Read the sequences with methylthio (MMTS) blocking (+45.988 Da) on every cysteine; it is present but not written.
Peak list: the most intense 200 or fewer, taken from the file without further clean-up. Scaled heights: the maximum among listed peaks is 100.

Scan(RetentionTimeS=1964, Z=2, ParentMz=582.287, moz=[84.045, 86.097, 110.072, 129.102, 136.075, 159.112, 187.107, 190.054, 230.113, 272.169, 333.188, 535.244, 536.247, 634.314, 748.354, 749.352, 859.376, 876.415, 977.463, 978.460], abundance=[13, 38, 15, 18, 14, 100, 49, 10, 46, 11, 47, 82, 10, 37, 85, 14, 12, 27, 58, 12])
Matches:
1. SVTQNVSDGTR [99%]
Modifications: none
Calculated monoisotopic mass: 1162.5578 Da
Cleavages seen: 6 of 10
Source protein: ATP-dependent permease MDL1, mitochondrial (MDL1, P33310)
Position in protein: 226-236
Organism: Saccharomyces cerevisiae
Neutral mass: 1162.559 Da
Fragment matches: 84.045 -> immonium Q-NH3, 159.112 -> a2, 187.107 -> b2, 230.113 -> internal-TQ, 333.188 -> y3, 535.244 -> y5, 536.247 -> y5 isotope, 634.314 -> y6, 748.354 -> y7, 749.352 -> y7 isotope, 876.415 -> y8, 977.463 -> y9, 978.460 -> y9 isotope

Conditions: organism=Saccharomyces cerevisiae. Experimental condition: material: whole cell lysate, affinity pulldown eluate; medium: YPD; time: mid-exponential phase. Protein cleavage by trypsin. Measurements were performed with Q Exactive as the instrument.